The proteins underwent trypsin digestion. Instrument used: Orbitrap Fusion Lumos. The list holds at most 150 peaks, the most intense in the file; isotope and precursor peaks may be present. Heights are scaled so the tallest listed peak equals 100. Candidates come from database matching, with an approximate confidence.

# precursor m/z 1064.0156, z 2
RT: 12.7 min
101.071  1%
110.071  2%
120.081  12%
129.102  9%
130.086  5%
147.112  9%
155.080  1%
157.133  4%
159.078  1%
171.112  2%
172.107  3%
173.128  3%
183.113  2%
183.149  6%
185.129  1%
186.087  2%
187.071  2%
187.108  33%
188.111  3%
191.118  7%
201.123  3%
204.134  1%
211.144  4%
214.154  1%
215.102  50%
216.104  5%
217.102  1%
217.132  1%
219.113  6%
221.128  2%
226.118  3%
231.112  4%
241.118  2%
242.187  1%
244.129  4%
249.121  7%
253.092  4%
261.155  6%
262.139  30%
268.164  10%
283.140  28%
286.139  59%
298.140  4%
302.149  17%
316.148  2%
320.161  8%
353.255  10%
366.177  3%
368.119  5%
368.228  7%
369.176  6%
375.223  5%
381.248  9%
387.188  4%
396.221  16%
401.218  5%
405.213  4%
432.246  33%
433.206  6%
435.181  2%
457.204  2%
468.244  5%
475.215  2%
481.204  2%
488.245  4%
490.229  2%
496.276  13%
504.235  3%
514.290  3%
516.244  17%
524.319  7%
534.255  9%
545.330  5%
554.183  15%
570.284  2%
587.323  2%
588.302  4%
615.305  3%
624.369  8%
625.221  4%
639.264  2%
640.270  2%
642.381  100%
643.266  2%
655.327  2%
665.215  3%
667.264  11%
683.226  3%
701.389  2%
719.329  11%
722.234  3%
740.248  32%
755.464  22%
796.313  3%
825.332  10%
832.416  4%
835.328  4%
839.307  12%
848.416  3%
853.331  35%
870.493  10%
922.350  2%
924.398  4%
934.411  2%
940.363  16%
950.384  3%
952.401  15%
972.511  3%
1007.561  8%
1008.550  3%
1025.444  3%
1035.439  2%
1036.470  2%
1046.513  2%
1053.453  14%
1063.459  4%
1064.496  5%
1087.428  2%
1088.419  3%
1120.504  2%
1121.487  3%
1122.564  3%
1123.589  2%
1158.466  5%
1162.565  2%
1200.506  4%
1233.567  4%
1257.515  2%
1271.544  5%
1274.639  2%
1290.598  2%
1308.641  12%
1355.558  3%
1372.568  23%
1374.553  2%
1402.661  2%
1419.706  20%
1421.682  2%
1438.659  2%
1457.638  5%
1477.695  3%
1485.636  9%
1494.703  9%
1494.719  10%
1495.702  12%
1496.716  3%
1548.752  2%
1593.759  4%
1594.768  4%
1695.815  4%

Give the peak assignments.
- Imm-H, 110.071
- Imm-F, 120.081
- y1-H2O, 129.102
- y1-NH3, 130.086
- y1, 147.112
- GE-CO internal, 159.078
- VA internal, 171.112
- TV-CO internal, 173.128
- TV-H2O internal, 183.113
- IP-CO internal, 183.149
- GE internal, 187.071
- a2, 187.108
- a2 13C, 188.111
- AF-CO internal, 191.118
- TV internal, 201.123
- IP internal, 211.144
- b2, 215.102
- b2 13C, 216.104
- AF internal, 219.113
- FT-CO internal, 221.128
- FT-H2O internal, 231.112
- y2-H2O, 244.129
- FT internal, 249.121
- DH internal, 253.092
- y2, 262.139
- PIG internal, 268.164
- b3, 286.139
- AFT-H2O internal, 302.149
- AFT internal, 320.161
- HDI internal, 366.177
- DHD internal, 368.119
- y3, 375.223
- IPIG internal, 381.248
- TVGE internal, 387.188
- a4, 405.213
- y4, 432.246
- b4, 433.206
- DHDI internal, 481.204
- PIGID internal, 496.276
- b5-H2O, 516.244
- b5, 534.255
- y5, 545.330
- y6-H2O, 624.369
- y6, 642.381
- y7, 755.464
- y8, 870.493
- y12, 1308.641
- b13, 1372.568
- b14, 1485.636
- y14, 1494.703
- y14 13C, 1495.702
- y14 13C2, 1496.716
- y15, 1593.759
- y15 13C, 1594.768

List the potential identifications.
DVAFTVGEGEDHDIPIGIDK
Conf.: 0.99

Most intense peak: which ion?
m/z: 642.381 | Ion: y6 | Description: the last 6 residues (PIGIDK), charge 1+